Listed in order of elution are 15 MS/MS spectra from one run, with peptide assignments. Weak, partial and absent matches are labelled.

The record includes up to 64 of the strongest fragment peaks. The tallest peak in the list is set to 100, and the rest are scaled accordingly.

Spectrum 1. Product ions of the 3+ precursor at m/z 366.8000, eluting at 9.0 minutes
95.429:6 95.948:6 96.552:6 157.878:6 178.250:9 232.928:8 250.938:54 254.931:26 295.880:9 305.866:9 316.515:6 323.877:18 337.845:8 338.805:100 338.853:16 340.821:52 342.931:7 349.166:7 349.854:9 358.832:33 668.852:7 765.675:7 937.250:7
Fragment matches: nothing assigned
Rank 1: none found

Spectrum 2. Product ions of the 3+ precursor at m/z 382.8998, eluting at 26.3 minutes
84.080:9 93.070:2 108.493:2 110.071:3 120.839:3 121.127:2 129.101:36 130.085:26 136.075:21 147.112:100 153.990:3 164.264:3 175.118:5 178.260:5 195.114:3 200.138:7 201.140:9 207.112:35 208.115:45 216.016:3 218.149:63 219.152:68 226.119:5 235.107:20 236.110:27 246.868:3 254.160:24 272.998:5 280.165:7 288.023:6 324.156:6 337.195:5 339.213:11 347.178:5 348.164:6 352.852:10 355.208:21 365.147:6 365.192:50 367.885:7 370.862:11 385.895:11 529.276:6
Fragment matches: nothing assigned
Rank 1: no confident match

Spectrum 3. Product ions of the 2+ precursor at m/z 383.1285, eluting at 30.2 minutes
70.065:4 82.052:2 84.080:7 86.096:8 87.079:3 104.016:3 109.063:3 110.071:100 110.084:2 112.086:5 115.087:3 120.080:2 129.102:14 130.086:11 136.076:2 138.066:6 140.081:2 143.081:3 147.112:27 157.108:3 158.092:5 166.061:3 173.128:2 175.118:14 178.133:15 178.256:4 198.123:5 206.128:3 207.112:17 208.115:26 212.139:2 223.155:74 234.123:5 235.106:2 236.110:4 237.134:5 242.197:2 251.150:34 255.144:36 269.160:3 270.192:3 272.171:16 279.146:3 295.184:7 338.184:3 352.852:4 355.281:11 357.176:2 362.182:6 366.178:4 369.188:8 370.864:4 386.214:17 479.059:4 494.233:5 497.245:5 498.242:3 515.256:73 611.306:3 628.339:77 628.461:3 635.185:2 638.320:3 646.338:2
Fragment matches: nothing assigned
Rank 1: none found

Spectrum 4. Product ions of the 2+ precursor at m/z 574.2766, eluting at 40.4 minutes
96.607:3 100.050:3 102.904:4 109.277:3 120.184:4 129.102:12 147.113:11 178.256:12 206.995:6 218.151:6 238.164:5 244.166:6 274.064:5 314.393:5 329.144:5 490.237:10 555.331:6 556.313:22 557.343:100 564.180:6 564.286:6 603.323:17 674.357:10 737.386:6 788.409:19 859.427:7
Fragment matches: 490.237: y4 | 603.323: y5 | 674.357: y6 | 788.409: y7 | 859.427: y8
Rank 1: SSNANALNNSR
Chance of being right: 98%
Other contenders: none close
Calculated mass: 1146.5378 Da; Bond coverage: 5 of 10

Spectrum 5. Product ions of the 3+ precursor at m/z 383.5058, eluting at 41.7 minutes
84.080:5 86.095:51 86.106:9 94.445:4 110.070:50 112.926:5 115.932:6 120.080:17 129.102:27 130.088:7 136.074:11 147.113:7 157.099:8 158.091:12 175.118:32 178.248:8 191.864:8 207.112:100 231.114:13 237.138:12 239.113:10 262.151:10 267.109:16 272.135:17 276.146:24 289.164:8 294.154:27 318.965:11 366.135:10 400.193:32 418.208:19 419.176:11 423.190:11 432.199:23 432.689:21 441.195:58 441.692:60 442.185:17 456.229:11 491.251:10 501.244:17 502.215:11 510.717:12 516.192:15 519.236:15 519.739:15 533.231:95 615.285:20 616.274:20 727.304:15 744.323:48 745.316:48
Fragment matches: nothing assigned
Rank 1: unknown

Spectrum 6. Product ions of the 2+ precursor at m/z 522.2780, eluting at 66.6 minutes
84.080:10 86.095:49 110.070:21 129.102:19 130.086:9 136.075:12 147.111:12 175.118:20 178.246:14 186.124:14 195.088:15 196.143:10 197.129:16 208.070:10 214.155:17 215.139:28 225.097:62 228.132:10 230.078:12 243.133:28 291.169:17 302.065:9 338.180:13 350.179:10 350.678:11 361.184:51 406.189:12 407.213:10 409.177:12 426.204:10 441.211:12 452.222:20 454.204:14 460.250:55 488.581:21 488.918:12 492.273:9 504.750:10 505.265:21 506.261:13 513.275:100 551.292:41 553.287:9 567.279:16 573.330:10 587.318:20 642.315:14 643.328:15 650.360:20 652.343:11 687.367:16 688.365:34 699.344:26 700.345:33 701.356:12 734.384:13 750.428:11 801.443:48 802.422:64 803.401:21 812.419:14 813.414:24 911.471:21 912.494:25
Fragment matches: 86.095: immonium L/I | 175.118: y1 | 214.155: a2 | 361.184: y3 | 460.250: y4 | 513.275: p-H2O²⁺ | 567.279: b5-NH3 | 573.330: y5 | 687.367: y6
Rank 1: QLDNIVGER
Chance of being right: 80%
Other contenders: none close

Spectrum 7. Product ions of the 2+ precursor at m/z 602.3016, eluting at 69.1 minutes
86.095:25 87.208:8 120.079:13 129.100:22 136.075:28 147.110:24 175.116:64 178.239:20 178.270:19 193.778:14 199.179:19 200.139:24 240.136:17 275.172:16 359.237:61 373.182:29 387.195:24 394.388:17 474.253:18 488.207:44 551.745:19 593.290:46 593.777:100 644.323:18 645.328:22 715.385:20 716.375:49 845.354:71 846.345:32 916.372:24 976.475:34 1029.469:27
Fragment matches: 86.095: immonium L/I | 175.116: y1 | 359.237: y3 | 373.182: b3 | 474.253: y4 | 488.207: b4 | 593.290: p-H2O²⁺ | 593.777: p-NH3²⁺ | 716.375: y6 | 845.354: b7 | 1029.469: b9
Rank 1: RTDDLEDALR
Chance of being right: 70%
Other contenders: none close

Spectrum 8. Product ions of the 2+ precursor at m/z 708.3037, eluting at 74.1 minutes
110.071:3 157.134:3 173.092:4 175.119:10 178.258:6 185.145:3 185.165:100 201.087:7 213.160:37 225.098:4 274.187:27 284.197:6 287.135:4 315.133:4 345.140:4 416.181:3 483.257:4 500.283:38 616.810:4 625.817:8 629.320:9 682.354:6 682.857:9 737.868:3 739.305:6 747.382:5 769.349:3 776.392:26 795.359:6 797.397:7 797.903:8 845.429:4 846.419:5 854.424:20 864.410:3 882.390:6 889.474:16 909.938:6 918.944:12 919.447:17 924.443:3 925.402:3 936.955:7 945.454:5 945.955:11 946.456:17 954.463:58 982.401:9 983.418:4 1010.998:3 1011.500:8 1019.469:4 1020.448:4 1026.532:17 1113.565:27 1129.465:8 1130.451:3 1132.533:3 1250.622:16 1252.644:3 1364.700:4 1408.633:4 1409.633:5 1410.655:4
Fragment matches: nothing assigned
Rank 1: none found

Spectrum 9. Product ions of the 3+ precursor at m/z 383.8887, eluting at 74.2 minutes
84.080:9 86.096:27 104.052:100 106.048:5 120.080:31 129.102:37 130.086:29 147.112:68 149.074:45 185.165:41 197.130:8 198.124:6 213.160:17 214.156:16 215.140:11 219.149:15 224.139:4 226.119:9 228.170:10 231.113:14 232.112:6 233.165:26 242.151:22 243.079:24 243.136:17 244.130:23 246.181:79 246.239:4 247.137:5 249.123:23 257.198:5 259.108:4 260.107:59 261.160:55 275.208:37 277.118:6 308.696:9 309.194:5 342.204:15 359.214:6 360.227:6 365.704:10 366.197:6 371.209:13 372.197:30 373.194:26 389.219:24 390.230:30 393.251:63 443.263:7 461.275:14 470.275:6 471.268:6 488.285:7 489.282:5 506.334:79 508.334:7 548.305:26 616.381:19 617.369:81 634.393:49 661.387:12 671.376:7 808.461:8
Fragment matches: nothing assigned
Rank 1: no peptide assigned

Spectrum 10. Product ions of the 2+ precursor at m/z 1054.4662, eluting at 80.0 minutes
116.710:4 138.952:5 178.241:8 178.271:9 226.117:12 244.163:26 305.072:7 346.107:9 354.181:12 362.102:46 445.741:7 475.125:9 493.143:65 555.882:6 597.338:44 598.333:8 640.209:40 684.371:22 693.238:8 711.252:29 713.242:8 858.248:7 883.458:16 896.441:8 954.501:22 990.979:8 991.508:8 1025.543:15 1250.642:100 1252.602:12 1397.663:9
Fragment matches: 226.117: int PQ | 244.163: y2 | 362.102: b3 | 475.125: b4-H2O | 493.143: b4 | 597.338: y5 | 640.209: b5 | 684.371: y6 | 693.238: b6-H2O | 711.252: b6 | 883.458: y9 | 954.501: y10 | 1025.543: y11 | 1250.642: y14 | 1397.663: y15
Rank 1: (ac)-M(ox)DGMFAM(ox)PGAAAGAASPQQPK
Chance of being right: 95%
Other contenders: none close
Calculated mass: 2106.9173 Da; Bond coverage: 11 of 20

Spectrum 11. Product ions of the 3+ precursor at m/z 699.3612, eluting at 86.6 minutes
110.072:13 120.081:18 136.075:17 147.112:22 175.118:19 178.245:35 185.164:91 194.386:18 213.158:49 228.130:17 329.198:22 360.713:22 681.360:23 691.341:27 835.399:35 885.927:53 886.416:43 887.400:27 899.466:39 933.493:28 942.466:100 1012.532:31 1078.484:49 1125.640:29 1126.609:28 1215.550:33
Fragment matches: 110.072: immonium H | 120.081: immonium F | 175.118: y1 | 185.164: a2 | 213.158: b2 | 329.198: y3 | 835.399: y7 | 885.927: y15²⁺ | 942.466: y16²⁺ | 1078.484: y9 | 1215.550: y10
Rank 1: VILTGHFLHNEEMFVGPR
Chance of being right: 90%
Other contenders: none close
Calculated mass: 2095.0673 Da; Bond coverage: 7 of 17

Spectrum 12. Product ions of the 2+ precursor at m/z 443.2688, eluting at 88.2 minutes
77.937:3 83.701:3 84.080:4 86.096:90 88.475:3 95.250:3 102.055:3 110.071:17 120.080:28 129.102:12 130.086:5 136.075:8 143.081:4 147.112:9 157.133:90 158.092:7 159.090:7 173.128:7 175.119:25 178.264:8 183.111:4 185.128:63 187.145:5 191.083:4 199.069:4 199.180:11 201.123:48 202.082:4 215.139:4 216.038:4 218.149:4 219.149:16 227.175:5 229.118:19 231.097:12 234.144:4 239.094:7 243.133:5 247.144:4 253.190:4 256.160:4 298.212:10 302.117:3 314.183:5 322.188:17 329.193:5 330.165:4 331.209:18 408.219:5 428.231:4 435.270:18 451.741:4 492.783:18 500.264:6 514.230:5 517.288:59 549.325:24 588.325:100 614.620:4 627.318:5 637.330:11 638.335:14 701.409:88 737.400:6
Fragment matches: 86.096: immonium L/I | 157.133: a2 | 158.092: y1-NH3 | 159.090: immonium W | 175.119: y1 | 185.128: b2 | 199.180: int LI-CO | 227.175: int LI | 298.212: b3 | 314.183: y3-NH3 | 331.209: y3 | 428.231: int IAWG | 500.264: y4-NH3 | 517.288: y4 | 588.325: y5 | 701.409: y6
Rank 1: ALIAWGVR
Chance of being right: 85%
Other contenders: none close
Calculated mass: 884.5232 Da; Bond coverage: 5 of 7

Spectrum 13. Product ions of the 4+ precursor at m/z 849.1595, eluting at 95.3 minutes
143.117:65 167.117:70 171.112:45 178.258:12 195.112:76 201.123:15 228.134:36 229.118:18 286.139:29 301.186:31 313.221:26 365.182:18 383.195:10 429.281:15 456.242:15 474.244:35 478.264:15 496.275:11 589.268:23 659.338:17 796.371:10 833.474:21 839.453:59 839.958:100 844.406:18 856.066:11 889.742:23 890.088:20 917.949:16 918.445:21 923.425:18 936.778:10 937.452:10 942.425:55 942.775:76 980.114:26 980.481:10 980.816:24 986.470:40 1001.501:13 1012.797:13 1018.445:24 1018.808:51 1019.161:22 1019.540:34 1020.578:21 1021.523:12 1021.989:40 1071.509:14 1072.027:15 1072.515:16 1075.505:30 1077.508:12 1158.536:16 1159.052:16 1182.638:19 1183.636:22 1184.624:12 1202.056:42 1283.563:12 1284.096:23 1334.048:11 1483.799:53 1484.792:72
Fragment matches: nothing assigned
Rank 1: no confident match

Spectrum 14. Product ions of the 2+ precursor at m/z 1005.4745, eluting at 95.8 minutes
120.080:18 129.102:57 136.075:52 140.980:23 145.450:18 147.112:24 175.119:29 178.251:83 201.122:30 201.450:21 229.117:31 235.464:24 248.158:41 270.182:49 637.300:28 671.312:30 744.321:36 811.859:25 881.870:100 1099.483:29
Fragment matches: nothing assigned
Rank 1: not identified

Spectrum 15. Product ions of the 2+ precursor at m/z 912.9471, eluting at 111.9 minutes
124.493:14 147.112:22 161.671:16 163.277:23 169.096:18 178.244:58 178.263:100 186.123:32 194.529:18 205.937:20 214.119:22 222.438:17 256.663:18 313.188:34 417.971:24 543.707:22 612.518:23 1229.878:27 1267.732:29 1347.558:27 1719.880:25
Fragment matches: nothing assigned
Rank 1: unknown

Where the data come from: Yeast (Saccharomyces cerevisiae) strains expressing HA-tagged Tom40 or a Tom40-18 variant were compared with a pdr5-deletion strain carrying the empty p426-ADH vector, four replicates each. The design likely probes proteins associated with the mitochondrial outer membrane translocase Tom40. The digesting enzyme was trypsin. Ion dissociation was performed by HCD.